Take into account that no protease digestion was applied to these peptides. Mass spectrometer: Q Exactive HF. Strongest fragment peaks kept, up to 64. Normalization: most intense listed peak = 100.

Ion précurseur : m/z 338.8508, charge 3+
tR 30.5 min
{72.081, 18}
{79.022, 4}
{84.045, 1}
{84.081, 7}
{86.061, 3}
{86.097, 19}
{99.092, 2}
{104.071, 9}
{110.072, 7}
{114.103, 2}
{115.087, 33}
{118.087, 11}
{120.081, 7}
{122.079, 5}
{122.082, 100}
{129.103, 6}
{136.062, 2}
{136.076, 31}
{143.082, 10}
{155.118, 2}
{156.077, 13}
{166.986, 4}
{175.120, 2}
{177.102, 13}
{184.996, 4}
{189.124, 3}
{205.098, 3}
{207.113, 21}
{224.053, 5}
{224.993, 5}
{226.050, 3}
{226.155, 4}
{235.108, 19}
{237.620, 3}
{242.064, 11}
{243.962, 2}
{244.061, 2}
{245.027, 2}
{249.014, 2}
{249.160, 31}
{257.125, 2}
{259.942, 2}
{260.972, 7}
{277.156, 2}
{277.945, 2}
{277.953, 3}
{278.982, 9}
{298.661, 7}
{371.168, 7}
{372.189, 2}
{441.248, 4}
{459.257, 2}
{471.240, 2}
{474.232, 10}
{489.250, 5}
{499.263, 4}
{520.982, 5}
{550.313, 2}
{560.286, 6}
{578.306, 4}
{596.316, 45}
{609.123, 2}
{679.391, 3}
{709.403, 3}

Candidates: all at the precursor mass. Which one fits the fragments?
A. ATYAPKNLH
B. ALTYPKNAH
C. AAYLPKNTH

Candidate C. A count of matched b and y ions gives 2 for A, 1 for B and 8 for C.

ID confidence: very strong, 99%
Explained peaks: imm. K-NH3 84.081, imm. L/I 86.097, imm. H 110.072, a2 115.087, imm. Y 136.076, b2 143.082, y1 156.077, y2 257.125, y5++ 298.661, y3 371.168, internal PKNT 441.248, y4 499.263, y5-H2O 578.306, y5 596.316, y6 709.403